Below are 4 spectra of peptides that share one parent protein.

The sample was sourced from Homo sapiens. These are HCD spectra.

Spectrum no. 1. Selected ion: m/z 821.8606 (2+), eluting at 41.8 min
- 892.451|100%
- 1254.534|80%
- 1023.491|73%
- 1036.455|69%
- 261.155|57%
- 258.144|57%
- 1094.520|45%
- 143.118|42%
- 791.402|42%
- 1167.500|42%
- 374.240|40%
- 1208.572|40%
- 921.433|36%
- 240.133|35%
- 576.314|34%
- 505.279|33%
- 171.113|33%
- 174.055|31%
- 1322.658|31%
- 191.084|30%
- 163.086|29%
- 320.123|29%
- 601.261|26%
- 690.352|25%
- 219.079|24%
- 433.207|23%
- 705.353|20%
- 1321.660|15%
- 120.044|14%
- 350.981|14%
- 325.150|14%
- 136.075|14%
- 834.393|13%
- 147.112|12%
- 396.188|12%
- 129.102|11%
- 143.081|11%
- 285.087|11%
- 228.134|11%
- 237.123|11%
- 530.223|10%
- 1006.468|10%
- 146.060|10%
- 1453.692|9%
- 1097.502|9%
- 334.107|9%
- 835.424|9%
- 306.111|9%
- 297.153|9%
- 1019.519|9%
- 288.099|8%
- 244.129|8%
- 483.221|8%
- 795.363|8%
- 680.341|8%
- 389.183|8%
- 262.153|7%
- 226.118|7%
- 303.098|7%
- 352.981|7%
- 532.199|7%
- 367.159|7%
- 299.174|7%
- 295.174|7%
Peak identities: 129.102 y1-H2O | 143.118 a2 | 147.112 y1 | 171.113 b2 | 191.084 int. SM-CO | 219.079 int. SM | 228.134 int. IN | 240.133 b3-H2O | 244.129 y2-NH3 | 258.144 b3 | 261.155 y2 | 288.099 int. SMS-H2O | 306.111 int. SMS | 334.107 int. SMD | 374.240 y3 | 389.183 b4 | 505.279 y4 | 576.314 y5 | 705.353 y6 | 834.393 y7 | 921.433 y8 | 1036.455 y9 | 1167.500 y10 | 1254.534 y11
Candidate: GLSMSMDSEEAMINK
Certainty: 99%

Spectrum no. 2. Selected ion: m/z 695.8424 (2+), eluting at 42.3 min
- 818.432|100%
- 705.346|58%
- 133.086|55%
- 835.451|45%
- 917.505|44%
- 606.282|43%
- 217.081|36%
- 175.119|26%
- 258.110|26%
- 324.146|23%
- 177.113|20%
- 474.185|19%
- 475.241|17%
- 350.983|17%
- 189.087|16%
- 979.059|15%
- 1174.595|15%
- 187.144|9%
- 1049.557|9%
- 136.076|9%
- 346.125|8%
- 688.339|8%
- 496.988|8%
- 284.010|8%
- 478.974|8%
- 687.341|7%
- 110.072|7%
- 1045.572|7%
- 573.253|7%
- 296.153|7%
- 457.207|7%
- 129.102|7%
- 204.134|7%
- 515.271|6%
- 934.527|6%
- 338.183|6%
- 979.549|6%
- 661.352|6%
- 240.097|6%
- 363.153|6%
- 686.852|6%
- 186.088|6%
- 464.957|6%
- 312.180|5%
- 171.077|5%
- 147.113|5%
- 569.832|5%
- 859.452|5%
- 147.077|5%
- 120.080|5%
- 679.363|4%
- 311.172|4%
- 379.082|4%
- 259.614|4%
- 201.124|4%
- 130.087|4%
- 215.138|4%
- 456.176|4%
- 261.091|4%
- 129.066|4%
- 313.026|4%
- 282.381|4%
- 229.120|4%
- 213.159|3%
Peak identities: 110.072 immonium H | 136.076 immonium Y | 175.119 y1 | 189.087 a2 | 213.159 int. VL | 217.081 b2 | 240.097 int. EQ-H2O | 258.110 int. EQ | 312.180 y2 | 346.125 b3 | 456.176 b4-H2O | 474.185 b4 | 475.241 y3 | 573.253 b5 | 606.282 y4 | 687.341 p-NH3^2 | 705.346 y5 | 818.432 y6 | 917.505 y7 | 1045.572 y8 | 1174.595 y9
Candidate: SEEQVLVMYHR
Certainty: 99%

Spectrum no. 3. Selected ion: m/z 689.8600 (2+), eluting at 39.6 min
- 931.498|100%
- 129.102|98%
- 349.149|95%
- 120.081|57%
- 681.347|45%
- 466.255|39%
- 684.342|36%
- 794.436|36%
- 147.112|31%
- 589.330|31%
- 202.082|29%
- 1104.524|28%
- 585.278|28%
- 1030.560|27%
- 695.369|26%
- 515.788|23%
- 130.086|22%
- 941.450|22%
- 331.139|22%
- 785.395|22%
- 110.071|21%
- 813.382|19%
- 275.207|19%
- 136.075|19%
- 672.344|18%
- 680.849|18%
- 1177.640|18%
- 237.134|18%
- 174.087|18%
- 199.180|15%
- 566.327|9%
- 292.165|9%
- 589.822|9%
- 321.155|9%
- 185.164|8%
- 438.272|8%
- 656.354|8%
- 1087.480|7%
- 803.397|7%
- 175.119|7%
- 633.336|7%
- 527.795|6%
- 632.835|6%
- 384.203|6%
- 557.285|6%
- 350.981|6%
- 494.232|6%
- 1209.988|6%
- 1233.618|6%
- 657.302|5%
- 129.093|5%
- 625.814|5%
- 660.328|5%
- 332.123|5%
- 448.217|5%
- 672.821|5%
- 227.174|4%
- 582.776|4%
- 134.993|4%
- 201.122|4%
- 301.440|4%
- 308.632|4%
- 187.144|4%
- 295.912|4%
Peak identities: 110.071 immonium H | 120.081 immonium F | 129.102 y1-H2O | 130.086 y1-NH3 | 136.075 immonium Y | 147.112 y1 | 174.087 a2 | 202.082 b2 | 237.134 int. VH | 275.207 y2 | 292.165 int. YK | 321.155 a3 | 331.139 b3-H2O | 332.123 b3-NH3 | 349.149 b3 | 384.203 int. FVH | 438.272 y3 | 448.217 b4 | 466.255 y7^2 | 494.232 int. HVEQ | 515.788 y8^2 | 557.285 a5 | 566.327 y4 | 585.278 b5 | 589.330 y9^2 | 632.835 y10^2 | 633.336 y10^2 isotope | 656.354 a6 | 680.849 p-H2O^2 | 681.347 p-NH3^2 | 684.342 b6 | 695.369 y5 | 785.395 a7 | 794.436 y6 | 813.382 b7 | 931.498 y7 | 941.450 b8 | 1030.560 y8 | 1087.480 b9-NH3 | 1104.524 b9 | 1177.640 y9
Candidate: NSFVHVEQYKK
Certainty: 99%

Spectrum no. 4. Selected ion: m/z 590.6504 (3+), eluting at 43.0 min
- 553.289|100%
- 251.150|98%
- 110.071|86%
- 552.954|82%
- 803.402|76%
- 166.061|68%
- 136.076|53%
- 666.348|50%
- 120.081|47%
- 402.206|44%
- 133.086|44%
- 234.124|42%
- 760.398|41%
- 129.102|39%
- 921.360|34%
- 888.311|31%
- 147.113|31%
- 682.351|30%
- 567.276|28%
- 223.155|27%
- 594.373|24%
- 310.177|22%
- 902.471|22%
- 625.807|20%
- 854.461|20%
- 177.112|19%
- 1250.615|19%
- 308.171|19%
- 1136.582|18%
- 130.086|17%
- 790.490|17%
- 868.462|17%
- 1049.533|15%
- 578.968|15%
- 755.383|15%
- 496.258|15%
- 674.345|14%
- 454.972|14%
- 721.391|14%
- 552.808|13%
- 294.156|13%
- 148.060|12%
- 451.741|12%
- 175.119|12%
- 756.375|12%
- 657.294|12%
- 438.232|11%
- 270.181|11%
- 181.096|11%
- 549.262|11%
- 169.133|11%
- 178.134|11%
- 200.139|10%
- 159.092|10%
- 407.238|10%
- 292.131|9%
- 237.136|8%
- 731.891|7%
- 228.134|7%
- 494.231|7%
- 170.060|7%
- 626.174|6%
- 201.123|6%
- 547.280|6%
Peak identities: 110.071 immonium H | 120.081 immonium F | 129.102 y1-H2O | 130.086 y1-NH3 | 136.076 immonium Y | 147.113 y1 | 200.139 int. IN-CO | 223.155 a2 | 228.134 int. IN | 237.136 int. VH | 251.150 b2 | 270.181 int. GVI | 292.131 int. QY | 294.156 int. HGV | 308.171 b3 | 310.177 y2 | 402.206 y6^2 | 407.238 b4 | 438.232 y3 | 451.741 y7^2 | 549.262 y4-H2O | 552.808 b10^2 | 552.954 y14^3 | 553.289 y14^3 isotope | 567.276 y4 | 625.807 y10^2 | 666.348 y5 | 682.351 y11^2 | 721.391 b7 | 731.891 y12^2 | 760.398 y13^2 | 803.402 y6 | 868.462 b8 | 902.471 y7 | 1049.533 y8 | 1136.582 y9 | 1250.615 y10
Candidate: IHGVINSFVHVEQYK
Certainty: 99%

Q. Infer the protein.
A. Cullin-2 (CUL2, Q13617).

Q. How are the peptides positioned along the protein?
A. SEEQVLVMYHR (79-89), IHGVINSFVHVEQYK (181-195), NSFVHVEQYKK (186-196), GLSMSMDSEEAMINK (446-460).

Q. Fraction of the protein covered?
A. Coverage = 42/745 residues = 6%.